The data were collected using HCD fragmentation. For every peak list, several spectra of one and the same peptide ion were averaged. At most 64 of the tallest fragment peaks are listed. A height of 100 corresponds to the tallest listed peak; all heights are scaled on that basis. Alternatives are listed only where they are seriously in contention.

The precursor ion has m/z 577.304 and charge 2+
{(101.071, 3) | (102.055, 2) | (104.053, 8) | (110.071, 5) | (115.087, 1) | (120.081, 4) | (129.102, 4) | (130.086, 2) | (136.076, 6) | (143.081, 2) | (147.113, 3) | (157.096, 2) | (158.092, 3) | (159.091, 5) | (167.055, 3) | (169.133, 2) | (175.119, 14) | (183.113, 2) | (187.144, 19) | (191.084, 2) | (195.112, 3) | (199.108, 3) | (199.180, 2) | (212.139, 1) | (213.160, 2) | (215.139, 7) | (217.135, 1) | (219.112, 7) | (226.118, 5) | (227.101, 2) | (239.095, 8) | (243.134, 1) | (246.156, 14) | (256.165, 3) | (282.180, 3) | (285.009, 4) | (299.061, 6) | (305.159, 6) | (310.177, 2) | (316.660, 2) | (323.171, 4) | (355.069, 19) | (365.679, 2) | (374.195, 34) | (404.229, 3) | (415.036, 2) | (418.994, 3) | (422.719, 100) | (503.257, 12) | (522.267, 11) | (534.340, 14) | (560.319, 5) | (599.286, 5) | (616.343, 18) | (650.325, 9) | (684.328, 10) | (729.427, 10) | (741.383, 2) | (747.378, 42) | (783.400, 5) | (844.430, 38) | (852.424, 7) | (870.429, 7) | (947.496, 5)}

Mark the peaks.
101.071 (imm Q), 102.055 (imm E), 120.081 (imm F), 158.092 (y1-NH3), 175.119 (y1), 183.113 (a2), 195.112 (internal PP), 226.118 (internal PQ), 246.156 (y2), 282.180 (a3), 310.177 (b3), 316.660 (y5-H2O++), 323.171 (internal PPQ), 365.679 (y6-NH3++), 374.195 (y6++), 422.719 (y7++), 522.267 (y4), 599.286 (internal PPQFE), 650.325 (y5), 747.378 (y6), 844.430 (y7)

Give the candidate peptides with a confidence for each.
#1 Q(pyro)VVPPQFEAR (confidence 0.99)

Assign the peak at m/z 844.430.
Peak m/z 844.430 -> y7: the last 7 residues (PPQFEAR), charge 1+.

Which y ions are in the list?
y1, y2, y4, y5, y6 and y7.

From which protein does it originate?
Trimethylamine-N-oxide reductase 1 (torA, P33225), residues 552 to 561.

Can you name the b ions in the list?
b3.